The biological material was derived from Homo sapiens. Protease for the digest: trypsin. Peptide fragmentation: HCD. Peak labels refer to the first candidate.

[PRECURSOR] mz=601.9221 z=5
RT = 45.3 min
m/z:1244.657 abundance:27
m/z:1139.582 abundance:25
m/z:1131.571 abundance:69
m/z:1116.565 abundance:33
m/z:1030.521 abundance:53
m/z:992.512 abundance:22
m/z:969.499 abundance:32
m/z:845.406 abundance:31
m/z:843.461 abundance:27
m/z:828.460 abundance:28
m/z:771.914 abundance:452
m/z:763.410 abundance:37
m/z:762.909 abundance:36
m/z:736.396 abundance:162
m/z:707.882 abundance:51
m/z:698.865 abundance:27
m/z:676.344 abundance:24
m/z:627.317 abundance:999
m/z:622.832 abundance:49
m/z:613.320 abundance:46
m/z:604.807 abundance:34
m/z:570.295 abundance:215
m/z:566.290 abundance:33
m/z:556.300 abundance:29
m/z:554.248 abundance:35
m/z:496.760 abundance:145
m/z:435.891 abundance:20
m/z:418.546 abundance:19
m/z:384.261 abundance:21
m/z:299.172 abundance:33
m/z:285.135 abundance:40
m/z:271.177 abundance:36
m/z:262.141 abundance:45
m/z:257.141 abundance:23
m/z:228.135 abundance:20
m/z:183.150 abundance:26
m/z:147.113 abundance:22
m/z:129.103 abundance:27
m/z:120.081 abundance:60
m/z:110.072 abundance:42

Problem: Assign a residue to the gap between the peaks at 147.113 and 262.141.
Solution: A gap of 115.028 fits aspartate (D), residue mass 115.027.

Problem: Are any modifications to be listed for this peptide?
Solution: None.

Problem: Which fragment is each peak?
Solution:
- y1 +K, 147.11
- y2 +D, 262.14
- y4 +YE, 554.25
- y6 +YK, 845.41
- y8 +GK, 1030.52
- y9 +T, 1131.57
- y9 2+, 566.29
- y10 +L, 1244.66
- y10 2+, 622.83
- y12 2+ +GL, 707.88
- y13 2+ +G, 736.40
- y14 2+ +A, 771.91
- y15 2+ +L, 828.46
- b2 +HF, 285.14
- b8, 992.51
- b8 2+, 496.76
- b9 +F, 1139.58
- b9 2+, 570.30
- b10 2+ +N, 627.32
- b10 3+, 418.55
- y1-H2O, 129.10
- y14-H2O 2+, 762.91
- a2, 257.14
- internal GGL, 228.14
- internal LAGG, 299.17
- imm(H), 110.07
- imm(F), 120.08
- y14-H2O 2+ isotope, 763.41

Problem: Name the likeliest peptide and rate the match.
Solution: HFGLRFYAFNPLAGGLLTGKYKYEDK, probability 0.99